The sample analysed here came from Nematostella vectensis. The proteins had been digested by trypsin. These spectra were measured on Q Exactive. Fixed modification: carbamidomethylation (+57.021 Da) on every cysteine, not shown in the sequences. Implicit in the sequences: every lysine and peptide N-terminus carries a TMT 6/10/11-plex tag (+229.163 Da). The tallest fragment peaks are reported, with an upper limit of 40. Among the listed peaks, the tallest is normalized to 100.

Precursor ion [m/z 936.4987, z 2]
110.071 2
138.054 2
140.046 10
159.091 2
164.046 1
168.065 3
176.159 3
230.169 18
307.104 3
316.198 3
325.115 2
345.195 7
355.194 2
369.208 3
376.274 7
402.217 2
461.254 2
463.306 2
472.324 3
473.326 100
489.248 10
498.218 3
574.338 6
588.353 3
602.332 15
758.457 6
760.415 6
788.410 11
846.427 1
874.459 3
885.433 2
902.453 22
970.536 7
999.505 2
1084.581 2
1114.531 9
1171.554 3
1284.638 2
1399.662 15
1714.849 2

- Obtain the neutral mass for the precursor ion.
  1870.983 Da, from (m/z − 1.00728) × 2.

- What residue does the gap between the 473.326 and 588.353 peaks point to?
  Measured gap 115.027 versus residue mass 115.027: a match to aspartate (D).

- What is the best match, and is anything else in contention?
  #1 DGSLWNPDGIDPK, probability 0.99

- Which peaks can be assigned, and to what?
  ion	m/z
imm(W)	159.091
tag ion	230.169
b1	345.195
y1	376.274
b2	402.217
a3	461.254
y2	473.326
b3	489.248
int PDGID	498.218
a4	574.338
y3	588.353
b4	602.332
y5	758.457
a5	760.415
b5	788.410
a6	874.459
b6-NH3	885.433
b6	902.453
y7	970.536
b7	999.505
y8	1084.581
b8	1114.531
b9	1171.554
b10	1284.638
b11	1399.662

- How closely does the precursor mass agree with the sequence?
  Calculation gives m/z 936.4988, hence an error of -0.1 ppm.

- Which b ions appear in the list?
  b1, b2, b3, b4, b5, b6, b7, b8, b9, b10 and b11.

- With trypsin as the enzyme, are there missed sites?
  No missed cleavages.

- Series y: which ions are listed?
  y1, y2, y3, y5, y7 and y8.